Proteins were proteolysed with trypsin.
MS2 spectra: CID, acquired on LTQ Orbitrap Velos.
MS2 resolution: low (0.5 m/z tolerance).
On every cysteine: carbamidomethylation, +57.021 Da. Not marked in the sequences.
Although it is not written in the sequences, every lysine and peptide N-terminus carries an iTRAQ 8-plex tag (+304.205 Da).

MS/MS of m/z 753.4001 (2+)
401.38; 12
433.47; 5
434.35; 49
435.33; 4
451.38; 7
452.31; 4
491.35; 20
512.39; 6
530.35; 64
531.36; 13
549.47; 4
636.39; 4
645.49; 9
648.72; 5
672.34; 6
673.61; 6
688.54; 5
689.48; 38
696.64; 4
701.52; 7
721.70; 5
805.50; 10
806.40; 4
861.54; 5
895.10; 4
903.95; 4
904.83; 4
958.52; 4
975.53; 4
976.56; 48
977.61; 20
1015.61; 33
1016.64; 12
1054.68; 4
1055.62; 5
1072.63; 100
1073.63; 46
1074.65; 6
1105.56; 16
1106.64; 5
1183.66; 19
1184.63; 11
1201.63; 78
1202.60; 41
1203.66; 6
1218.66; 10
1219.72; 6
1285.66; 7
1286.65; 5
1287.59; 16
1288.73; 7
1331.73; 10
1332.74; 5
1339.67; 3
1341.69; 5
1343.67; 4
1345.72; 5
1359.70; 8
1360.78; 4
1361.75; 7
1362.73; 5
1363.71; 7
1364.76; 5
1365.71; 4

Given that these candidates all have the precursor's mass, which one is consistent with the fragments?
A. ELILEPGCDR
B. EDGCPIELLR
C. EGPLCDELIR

It's C: EGPLCDELIR. Count the b and y ions that match: 3 for A, 9 for B and 14 for C.

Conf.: 99%
Peak identities:
m/z 1072.63: y9
m/z 530.35: y4
m/z 434.35: b1
m/z 976.56: b6
m/z 1073.63: y9 13C
m/z 1015.61: y8
m/z 491.35: b2
m/z 977.61: b6 13C
m/z 1105.56: b7
m/z 531.36: y4 13C
m/z 1016.64: y8 13C
m/z 401.38: y3
m/z 805.50: y6
m/z 1331.73: b9
m/z 1218.66: b8
m/z 645.49: y5
m/z 701.52: b4
m/z 1219.72: b8 13C
m/z 512.39: y4-H2O
m/z 1332.74: b9 13C
m/z 1055.62: y9-NH3
m/z 1106.64: b7 13C
m/z 861.54: b5
m/z 435.33: b1 13C
m/z 1054.68: y9-H2O
m/z 806.40: y6 13C
m/z 958.52: b6-H2O